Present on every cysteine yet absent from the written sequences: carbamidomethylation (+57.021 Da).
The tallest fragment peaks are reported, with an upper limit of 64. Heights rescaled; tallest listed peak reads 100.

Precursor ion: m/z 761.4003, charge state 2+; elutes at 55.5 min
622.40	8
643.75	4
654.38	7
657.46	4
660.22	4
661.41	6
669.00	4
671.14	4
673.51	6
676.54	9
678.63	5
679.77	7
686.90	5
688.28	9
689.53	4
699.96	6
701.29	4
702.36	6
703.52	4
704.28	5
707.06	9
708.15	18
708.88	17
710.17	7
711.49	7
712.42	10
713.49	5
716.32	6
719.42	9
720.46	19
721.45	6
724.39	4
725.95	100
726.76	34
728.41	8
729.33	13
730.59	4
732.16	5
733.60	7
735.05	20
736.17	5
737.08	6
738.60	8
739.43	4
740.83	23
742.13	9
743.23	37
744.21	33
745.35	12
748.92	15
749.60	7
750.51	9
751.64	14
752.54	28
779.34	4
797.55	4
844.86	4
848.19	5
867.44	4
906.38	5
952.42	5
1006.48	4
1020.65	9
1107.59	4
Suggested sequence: IDSVTGTLIMTTNR (prob. 90%)
Elemental formula: C63H112N18O23S | Matched intensity: 6% | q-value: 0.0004 | Observed mass: 1520.786 Da | Stretches of unproven order: I1-V4, G6-I9, M10-R14
Peak assignments:
ion	m/z
y5	622.40
p-H2O^2+	752.54
y9	1006.48
y10	1107.59

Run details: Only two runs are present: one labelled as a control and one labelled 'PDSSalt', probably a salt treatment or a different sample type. The digestion used trypsin. Which fragmentation method? CID. MS2 resolution: low (0.5 m/z tolerance).